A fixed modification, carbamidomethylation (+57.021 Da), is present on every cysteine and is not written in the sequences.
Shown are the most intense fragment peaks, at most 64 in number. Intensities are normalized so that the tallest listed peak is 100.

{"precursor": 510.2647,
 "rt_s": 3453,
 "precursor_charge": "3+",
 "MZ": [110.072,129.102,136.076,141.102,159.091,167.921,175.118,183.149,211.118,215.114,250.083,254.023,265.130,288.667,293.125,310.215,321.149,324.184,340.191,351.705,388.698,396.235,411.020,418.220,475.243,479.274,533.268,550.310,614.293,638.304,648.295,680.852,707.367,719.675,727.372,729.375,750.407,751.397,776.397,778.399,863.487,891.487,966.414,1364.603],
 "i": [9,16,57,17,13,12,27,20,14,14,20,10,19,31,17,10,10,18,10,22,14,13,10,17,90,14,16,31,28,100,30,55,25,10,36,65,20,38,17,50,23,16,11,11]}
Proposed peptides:
1. APARPGPMLYGWGR	0.99
Elemental formula: C70H105N21O16S; Theoretical neutral mass: 1527.7769 Da; Precursor mass error: -3.0 ppm; Share of listed intensity explained: 61%; Bonds covered: 10 of 13; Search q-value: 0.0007; Precursor neutral mass: 1527.772 Da
Fragment annotation: 175.118 [y1], 418.220 [y3], 475.243 [y4], 638.304 [y5], 751.397 [y6], 680.852 [y12^2], 729.375 [y13^2], 396.235 [b4], 550.310 [b6], 324.184 [b7^2], 778.399 [b8], 891.487 [b9], 215.114 [y2-17], 141.102 [a2], 750.407 [a8], 863.487 [a9], 479.274 [int(PARPG)], 136.076 [immonium Y], 159.091 [immonium W]

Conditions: Proteomic analysis of the trypanosomatid Blastocrithidia nonstop (strain p57), which uses an unusual genetic code, was carried out to confirm that in-frame stop codons are translated. there are no comparison groups. Cell pellets lysed in SDT buffer, FASP digestion with trypsin; nanoLC on C18 (100 min gradient) coupled to an Orbitrap Elite, data-dependent top 10 HCD MS/MS. Sample conditions: organism: Blastocrithidia nonstop; strain: p57; material: cells; extract: tryptic peptides (FASP). Enzyme used for proteolysis: trypsin. Fragmentation: HCD; instrument: LTQ Orbitrap Elite.